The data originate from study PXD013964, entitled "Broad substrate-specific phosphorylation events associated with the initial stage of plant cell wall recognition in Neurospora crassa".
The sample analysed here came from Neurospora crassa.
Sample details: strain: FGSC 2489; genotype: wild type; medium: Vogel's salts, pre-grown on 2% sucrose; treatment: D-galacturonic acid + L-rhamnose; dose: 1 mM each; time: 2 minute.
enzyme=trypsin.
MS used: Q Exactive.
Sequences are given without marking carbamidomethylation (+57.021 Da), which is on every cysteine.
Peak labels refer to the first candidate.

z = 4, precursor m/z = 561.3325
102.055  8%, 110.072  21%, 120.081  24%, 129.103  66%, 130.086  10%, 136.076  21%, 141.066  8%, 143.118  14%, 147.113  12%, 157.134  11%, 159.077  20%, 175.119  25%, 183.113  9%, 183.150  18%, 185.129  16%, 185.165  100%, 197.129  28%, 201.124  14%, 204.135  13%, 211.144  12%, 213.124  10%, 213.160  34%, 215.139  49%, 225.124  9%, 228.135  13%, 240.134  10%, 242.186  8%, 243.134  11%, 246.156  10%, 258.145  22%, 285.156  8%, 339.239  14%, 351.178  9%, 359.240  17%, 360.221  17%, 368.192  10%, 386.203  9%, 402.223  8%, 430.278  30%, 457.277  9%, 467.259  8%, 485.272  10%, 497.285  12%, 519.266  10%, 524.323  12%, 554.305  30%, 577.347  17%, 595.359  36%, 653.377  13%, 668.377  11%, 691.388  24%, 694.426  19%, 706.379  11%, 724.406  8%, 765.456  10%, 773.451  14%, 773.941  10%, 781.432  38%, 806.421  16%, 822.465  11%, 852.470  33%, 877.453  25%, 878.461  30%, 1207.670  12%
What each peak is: y1 +K 147.113; y2 +G 204.135; y4 +GV 360.221; y5 +H 497.285; y6 +G 554.305; y7 +V 653.377; y8 +A 724.406; y9 +G 781.432; y10 +A 852.470; y15 1207.670; y16++ +K 668.377; y18++ +PL 773.451; b2 +IV 213.160; y1-H2O 129.103; y1-NH3 130.086; a2 185.165; int(GVA) 228.135; int(VTG-H2O) 240.134; int(VTG) 258.145; int(GVAG) 285.156; int(PLK) 339.239; int(VGHG) 351.178; int(PLKGGA) 524.323; H immonium 110.072
Candidate peptides:
#1 IVTGVAGVPLKGGAAVAGAVGHGVGK (0.99)
Mods: none
Chemical formula: C100H172N30O28
Monoisotopic mass: 2241.2957 Da
Mass error: +2.3 ppm
Explained intensity: 45%
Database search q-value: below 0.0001
Organism: Neurospora crassa
Precursor neutral mass: 2241.301 Da